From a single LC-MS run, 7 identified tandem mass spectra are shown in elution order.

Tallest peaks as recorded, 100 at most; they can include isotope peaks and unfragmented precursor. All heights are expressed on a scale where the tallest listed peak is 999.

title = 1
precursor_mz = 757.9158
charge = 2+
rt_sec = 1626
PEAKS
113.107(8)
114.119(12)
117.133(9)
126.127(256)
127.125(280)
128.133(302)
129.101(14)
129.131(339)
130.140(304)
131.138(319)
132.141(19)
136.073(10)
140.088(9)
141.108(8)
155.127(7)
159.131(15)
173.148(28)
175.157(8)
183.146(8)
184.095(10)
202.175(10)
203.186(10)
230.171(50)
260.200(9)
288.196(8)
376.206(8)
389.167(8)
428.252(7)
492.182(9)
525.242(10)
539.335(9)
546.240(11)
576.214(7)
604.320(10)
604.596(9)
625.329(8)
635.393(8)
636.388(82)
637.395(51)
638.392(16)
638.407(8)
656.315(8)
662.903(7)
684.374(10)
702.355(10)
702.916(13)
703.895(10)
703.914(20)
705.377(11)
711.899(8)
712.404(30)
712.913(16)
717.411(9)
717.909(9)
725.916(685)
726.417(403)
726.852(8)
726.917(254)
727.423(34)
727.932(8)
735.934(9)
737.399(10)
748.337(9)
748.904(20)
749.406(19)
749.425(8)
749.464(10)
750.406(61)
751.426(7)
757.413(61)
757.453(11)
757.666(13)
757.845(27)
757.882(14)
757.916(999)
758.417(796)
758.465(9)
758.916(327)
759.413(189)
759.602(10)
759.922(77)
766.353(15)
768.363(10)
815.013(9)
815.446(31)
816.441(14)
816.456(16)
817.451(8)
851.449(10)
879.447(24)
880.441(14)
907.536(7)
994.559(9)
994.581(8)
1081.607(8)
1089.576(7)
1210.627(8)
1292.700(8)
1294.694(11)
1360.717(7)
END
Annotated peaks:
* 539.335 = y2 +YK(+229.16)
* 636.388 = y3 +P
* 749.464 = y4 +L
* 907.536 = y6 +SA
* 994.581 = y7 +S
* 1081.607 = y8 +S
* 766.353 = b6
* 879.447 = b7 +L
* 1210.627 = y9-H2O
* 702.355 = b6-CH4SO
* 748.337 = b6-H2O
* 815.446 = b7-CH4SO
* 851.449 = a7
* 725.916 = parent-CH4SO(2+)
* 748.904 = parent-H2O(2+)
* 757.916 = parent(2+)
* 136.073 = imm Y
* 126.127 = reporter
* 127.125 = reporter
* 128.133 = reporter
* 129.131 = reporter
* 130.140 = reporter
* 131.138 = reporter
* 132.141 = reporter iso1
* 637.395 = y3 iso1
* 638.392 = y3 iso2
* 726.417 = parent-CH4SO(2+) iso1
* 726.917 = parent-CH4SO(2+) iso2
* 727.423 = parent-CH4SO(2+) iso3
* 749.406 = parent-H2O(2+) iso1
* 758.417 = parent(2+) iso1
* 758.916 = parent(2+) iso2
* 759.413 = parent(2+) iso3
* 816.456 = b7-CH4SO iso1
Candidate peptides:
* (+229.16)-GM(+15.99)SSSALPYK(+229.16) | 0.90
Formula: C61[13C]8H113N13[15N]2O20S
Cleavages seen: 6 of 9

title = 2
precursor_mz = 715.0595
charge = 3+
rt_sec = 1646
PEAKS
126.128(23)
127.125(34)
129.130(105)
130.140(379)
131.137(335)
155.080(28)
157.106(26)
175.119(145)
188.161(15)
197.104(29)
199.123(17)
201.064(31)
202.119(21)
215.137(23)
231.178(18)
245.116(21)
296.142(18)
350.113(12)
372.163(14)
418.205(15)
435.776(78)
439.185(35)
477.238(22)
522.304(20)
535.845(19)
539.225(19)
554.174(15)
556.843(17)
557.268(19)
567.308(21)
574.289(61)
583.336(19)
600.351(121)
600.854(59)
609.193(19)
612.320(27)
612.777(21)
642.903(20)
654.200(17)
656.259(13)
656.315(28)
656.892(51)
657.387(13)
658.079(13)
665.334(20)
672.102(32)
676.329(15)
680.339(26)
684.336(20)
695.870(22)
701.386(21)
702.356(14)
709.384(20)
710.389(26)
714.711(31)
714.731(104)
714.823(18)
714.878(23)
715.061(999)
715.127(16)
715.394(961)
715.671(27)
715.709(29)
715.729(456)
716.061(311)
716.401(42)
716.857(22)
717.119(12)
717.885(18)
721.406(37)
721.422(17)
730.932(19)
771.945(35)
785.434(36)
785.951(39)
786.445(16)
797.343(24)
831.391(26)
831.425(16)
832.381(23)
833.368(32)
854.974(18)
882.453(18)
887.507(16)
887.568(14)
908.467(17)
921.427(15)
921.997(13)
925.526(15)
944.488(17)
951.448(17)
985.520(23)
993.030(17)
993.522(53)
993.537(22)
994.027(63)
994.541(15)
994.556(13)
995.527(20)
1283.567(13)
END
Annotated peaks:
* 175.119 = y1 +R
* 477.238 = y5
* 574.289 = y6 +P
* 702.356 = y7 +Q
* 831.391 = y8 +E
* 944.488 = y9 +I
* 921.997 = y15(2+)
* 435.776 = b4(2+)
* 556.843 = b6(2+) +EL
* 600.351 = b7(2+) +S
* 656.892 = b8(2+) +I
* 721.422 = b9(2+) +E
* 785.434 = b10(2+) +Q
* 557.268 = y6-NH3
* 684.336 = y7-H2O
* 709.384 = parent-NH3(3+)
* 715.061 = parent(3+)
* 126.128 = reporter
* 127.125 = reporter
* 129.130 = reporter
* 130.140 = reporter
* 131.137 = reporter
* 600.854 = b7(2+) iso1
* 715.394 = parent(3+) iso1
* 715.729 = parent(3+) iso2
* 716.061 = parent(3+) iso3
Candidate peptides:
* (+229.16)-AK(+229.16)PDELSIEQPGASSR | 0.99
Formula: C86[13C]8H157N23[15N]2O31
Cleavages seen: 9 of 15

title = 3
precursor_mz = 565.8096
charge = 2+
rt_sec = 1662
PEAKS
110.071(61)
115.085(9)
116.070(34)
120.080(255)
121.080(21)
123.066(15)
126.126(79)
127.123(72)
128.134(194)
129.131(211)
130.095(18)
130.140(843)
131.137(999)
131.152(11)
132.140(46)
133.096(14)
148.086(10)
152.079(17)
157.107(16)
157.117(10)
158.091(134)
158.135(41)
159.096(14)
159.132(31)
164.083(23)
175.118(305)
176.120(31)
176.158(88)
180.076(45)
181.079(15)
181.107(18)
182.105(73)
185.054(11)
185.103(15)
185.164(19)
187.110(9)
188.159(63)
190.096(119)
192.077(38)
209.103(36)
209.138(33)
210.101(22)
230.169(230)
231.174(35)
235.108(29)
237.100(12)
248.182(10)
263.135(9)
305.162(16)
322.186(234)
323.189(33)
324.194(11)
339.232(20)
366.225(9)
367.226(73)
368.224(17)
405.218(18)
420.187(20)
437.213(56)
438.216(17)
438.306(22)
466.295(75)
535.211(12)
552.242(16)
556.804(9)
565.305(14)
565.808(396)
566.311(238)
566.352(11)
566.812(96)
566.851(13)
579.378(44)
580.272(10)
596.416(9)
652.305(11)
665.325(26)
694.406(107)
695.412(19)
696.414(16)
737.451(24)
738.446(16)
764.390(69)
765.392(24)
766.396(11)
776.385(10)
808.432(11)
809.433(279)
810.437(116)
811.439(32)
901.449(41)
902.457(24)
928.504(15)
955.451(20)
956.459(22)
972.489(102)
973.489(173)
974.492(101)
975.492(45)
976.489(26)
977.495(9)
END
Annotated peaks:
* 175.118 = y1 +R
* 322.186 = y2 +F
* 437.213 = y3 +D
* 552.242 = y4 +D
* 665.325 = y5 +L
* 764.390 = y6 +V
* 367.226 = b1 +(+229.16)-H
* 466.295 = b2 +V
* 579.378 = b3 +L
* 694.406 = b4 +D
* 809.433 = b5 +D
* 405.218 = b5(2+)
* 157.107 = y1-H2O
* 158.091 = y1-NH3
* 305.162 = y2-NH3
* 420.187 = y3-NH3
* 535.211 = y4-NH3
* 339.232 = a1
* 438.306 = a2
* 556.804 = parent-H2O(2+)
* 565.808 = parent(2+)
* 110.071 = imm H
* 120.080 = imm F
* 230.169 = tag ion
* 126.126 = reporter
* 127.123 = reporter
* 128.134 = reporter
* 129.131 = reporter
* 130.140 = reporter
* 131.137 = reporter
* 131.152 = reporter
* 132.140 = reporter iso1
* 159.096 = y1-NH3 iso1
* 176.120 = y1 iso1
* 231.174 = tag ion iso1
* 323.189 = y2 iso1
* 324.194 = y2 iso2
* 438.216 = y3 iso1
* 566.311 = parent(2+) iso1
* 566.812 = parent(2+) iso2
* 695.412 = b4 iso1
* 696.414 = b4 iso2
* 765.392 = y6 iso1
* 766.396 = y6 iso2
* 810.437 = b5 iso1
* 811.439 = b5 iso2
Candidate peptides:
* (+229.16)-HVLDDFR | 0.99
Formula: C48[13C]4H80N13[15N]O14
Cleavages seen: 6 of 6

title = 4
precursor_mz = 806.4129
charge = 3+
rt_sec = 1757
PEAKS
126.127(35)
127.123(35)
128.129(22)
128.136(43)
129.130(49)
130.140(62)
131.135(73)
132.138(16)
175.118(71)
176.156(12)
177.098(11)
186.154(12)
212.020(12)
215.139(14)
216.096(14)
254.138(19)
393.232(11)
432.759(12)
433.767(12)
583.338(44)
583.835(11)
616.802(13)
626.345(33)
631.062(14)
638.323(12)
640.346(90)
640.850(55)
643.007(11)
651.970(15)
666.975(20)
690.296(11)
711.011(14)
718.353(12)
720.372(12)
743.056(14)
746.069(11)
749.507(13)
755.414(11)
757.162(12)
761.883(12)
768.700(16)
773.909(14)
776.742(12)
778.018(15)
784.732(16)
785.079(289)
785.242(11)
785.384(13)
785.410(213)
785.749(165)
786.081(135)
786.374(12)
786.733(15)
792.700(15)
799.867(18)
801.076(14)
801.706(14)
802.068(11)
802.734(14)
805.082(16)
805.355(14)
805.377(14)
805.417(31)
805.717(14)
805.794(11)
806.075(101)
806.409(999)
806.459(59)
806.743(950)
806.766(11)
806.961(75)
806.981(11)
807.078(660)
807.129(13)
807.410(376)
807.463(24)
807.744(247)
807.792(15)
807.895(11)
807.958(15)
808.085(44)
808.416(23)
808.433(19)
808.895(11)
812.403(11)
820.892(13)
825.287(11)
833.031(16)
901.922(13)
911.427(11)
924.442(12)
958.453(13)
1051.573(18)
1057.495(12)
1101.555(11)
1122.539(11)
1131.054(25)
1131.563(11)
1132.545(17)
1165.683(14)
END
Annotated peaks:
* 175.118 = y1 +R
* 393.232 = b1 +(+229.16)-Y
* 1051.573 = b5
* 640.346 = b7(2+) +LD
* 958.453 = b12(2+)
* 785.384 = b9-NH3(2+)
* 785.079 = parent-CH4SO(3+)
* 126.127 = reporter
* 127.123 = reporter
* 128.129 = reporter
* 128.136 = reporter
* 129.130 = reporter
* 130.140 = reporter
* 131.135 = reporter
* 132.138 = reporter iso1
* 640.850 = b7(2+) iso1
* 785.410 = parent-CH4SO(3+) iso1
* 785.749 = parent-CH4SO(3+) iso2
* 786.081 = parent-CH4SO(3+) iso3
Candidate peptides:
* (+229.16)-YK(+229.16)DGELDM(+15.99)C(+57.02)QSNTIIR | 0.99
Formula: C96[13C]8H171N25[15N]2O34S2
Cleavages seen: 5 of 15

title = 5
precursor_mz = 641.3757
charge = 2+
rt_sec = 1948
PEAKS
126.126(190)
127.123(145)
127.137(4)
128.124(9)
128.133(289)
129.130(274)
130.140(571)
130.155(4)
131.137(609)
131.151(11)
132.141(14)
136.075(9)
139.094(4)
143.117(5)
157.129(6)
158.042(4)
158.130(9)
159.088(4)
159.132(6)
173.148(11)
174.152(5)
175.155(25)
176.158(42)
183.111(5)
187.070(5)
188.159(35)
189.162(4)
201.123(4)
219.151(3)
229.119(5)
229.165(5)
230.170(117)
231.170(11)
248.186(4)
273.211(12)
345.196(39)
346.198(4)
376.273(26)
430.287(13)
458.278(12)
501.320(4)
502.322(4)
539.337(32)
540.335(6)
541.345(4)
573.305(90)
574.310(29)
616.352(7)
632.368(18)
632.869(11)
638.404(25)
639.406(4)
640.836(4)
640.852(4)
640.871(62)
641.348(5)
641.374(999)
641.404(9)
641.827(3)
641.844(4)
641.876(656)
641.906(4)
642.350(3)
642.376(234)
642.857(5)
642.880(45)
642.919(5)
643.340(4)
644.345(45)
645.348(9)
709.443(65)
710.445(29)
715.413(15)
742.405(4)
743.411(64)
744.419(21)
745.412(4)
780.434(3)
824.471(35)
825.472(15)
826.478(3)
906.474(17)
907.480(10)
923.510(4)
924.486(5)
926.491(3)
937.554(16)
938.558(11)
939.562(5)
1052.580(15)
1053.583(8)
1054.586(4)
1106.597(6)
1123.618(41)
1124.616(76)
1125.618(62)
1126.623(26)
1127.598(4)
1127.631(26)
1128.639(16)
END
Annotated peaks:
* 376.273 = y1 +K(+229.16)
* 539.337 = y2 +Y
* 638.404 = y3 +V
* 709.443 = y4 +A
* 824.471 = y5 +D
* 937.554 = y6 +I
* 345.196 = b1 +(+229.16)-D
* 458.278 = b2 +I
* 573.305 = b3 +D
* 644.345 = b4 +A
* 743.411 = b5 +V
* 906.474 = b6 +Y
* 430.287 = a2
* 616.352 = a4
* 715.413 = a5
* 632.368 = parent-H2O(2+)
* 641.374 = parent(2+)
* 187.070 = int(DA)
* 201.123 = int(ID-CO)
* 229.119 = int(ID)
* 136.075 = imm Y
* 230.170 = tag ion
* 126.126 = reporter
* 127.123 = reporter
* 127.137 = reporter
* 128.124 = reporter
* 128.133 = reporter
* 129.130 = reporter
* 130.140 = reporter
* 131.137 = reporter
* 131.151 = reporter
* 132.141 = reporter iso1
* 346.198 = b1 iso1
* 574.310 = b3 iso1
* 632.869 = parent-H2O(2+) iso1
* 639.406 = y3 iso1
* 645.348 = b4 iso1
* 710.445 = y4 iso1
* 744.419 = b5 iso1
* 825.472 = y5 iso1
* 826.478 = y5 iso2
* 907.480 = b6 iso1
* 938.558 = y6 iso1
* 939.562 = y6 iso2
Candidate peptides:
* (+229.16)-DIDAVYK(+229.16) | 0.99
Formula: C53[13C]8H98N10[15N]2O17
Cleavages seen: 6 of 6

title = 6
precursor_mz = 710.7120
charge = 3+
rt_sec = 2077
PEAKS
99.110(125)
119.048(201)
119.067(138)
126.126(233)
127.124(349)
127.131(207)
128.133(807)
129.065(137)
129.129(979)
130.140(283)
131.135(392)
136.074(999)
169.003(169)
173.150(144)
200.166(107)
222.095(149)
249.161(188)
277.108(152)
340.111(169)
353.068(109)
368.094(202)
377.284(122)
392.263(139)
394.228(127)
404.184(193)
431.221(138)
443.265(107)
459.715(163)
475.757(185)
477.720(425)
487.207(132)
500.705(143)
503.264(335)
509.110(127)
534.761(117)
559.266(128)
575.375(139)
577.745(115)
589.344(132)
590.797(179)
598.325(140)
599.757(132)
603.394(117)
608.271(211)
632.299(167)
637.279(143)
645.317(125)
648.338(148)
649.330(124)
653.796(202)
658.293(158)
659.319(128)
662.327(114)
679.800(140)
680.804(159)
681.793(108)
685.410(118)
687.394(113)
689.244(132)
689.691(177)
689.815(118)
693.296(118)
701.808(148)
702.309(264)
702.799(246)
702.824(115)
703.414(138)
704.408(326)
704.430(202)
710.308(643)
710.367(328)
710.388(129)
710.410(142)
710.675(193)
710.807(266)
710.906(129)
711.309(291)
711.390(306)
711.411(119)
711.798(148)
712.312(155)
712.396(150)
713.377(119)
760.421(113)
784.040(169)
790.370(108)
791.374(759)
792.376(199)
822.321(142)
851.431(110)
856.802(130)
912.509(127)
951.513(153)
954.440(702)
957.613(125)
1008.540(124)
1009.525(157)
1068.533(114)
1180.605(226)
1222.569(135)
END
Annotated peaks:
* 575.375 = y3 +QAK(+229.16)
* 704.408 = y4 +E
* 475.757 = y6(2+) +VM(+15.99)
* 503.264 = b3 +(+229.16)-ASD
* 791.374 = b6 +SSN
* 954.440 = b7 +Y
* 1180.605 = b9 +IL
* 687.394 = y4-NH3
* 659.319 = b5-H2O
* 136.074 = imm Y
* 126.126 = reporter
* 127.124 = reporter
* 127.131 = reporter
* 128.133 = reporter
* 129.129 = reporter
* 130.140 = reporter
* 131.135 = reporter
* 792.376 = b6 iso1
Candidate peptides:
* (+229.16)-ASDSSNYILVM(+15.99)EQAK(+229.16) | 0.99
Formula: C86[13C]8H154N20[15N]2O31S
Cleavages seen: 6 of 14

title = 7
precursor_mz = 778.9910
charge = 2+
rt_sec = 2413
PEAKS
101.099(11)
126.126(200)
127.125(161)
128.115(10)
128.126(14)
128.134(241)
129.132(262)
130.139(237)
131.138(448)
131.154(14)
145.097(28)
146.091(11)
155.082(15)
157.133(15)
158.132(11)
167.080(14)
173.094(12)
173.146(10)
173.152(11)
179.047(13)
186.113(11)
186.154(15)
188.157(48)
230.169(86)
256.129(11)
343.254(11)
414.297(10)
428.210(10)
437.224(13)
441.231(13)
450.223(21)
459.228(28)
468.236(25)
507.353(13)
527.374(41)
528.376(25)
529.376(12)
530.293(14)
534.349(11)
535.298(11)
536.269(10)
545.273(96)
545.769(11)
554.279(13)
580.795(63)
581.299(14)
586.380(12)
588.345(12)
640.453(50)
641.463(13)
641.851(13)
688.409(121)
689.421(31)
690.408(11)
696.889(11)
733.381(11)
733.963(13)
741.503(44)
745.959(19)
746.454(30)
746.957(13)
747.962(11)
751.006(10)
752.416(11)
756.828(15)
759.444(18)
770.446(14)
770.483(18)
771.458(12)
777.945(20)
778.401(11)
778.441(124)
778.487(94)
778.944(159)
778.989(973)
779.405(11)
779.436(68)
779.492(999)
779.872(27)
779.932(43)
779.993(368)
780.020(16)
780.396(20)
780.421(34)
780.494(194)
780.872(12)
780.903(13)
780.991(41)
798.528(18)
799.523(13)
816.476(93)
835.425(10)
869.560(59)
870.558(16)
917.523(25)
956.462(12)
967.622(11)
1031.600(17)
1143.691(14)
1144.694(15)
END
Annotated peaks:
* 534.349 = y3 +TGK(+229.16)
* 688.409 = y5 +PG
* 759.444 = y6 +A
* 816.476 = y7 +G
* 917.523 = y8 +T
* 1143.691 = y10 +LL
* 414.297 = b2 +(+229.16)-AL
* 527.374 = b3 +L
* 640.453 = b4 +L
* 741.503 = b5 +T
* 798.528 = b6 +G
* 869.560 = b7 +A
* 770.483 = parent-NH3(2+)
* 778.989 = parent(2+)
* 256.129 = int(PGT)
* 230.169 = tag ion
* 126.126 = reporter
* 127.125 = reporter
* 128.126 = reporter
* 128.134 = reporter
* 129.132 = reporter
* 130.139 = reporter
* 131.138 = reporter
* 528.376 = b3 iso1
* 529.376 = b3 iso2
* 779.492 = parent(2+) iso1
* 779.993 = parent(2+) iso2
* 870.558 = b7 iso1
* 1144.694 = y10 iso1
Candidate peptides:
* (+229.16)-ALLLTGAPGTGK(+229.16) | 0.99
Formula: C65[13C]8H127N15[15N]2O19
Cleavages seen: 7 of 11

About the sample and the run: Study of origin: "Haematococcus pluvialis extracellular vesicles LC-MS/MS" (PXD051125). The study profiles the proteins of extracellular vesicles isolated from the culture medium of the microalga Haematococcus pluvialis at three growth stages (green vegetative motile, green nonmotile, red nonmotile cyst), grown under high light and sodium acetate stress. Two biological replicates per stage were TMT-labelled, pooled, and fractionated by HPLC before LC-MS/MS. EVs isolated from culture medium; proteins extracted with an exosome protein kit, reduced with DTT, alkylated with iodoacetamide, trypsin digested, C18 desalted, TMT labelled, HPLC fractionated, LC-MS/MS, MaxQuant. Sample conditions: organism: Haematococcus pluvialis; material: extracellular vesicles from culture medium; treatment: high light (350 µmol/m2/s) and sodium acetate (45 mM) stress; extract: exosome protein extraction kit, tryptic peptides; method: TMT labelling, HPLC fractionation, LC-MS/MS. The proteins underwent trypsin digestion.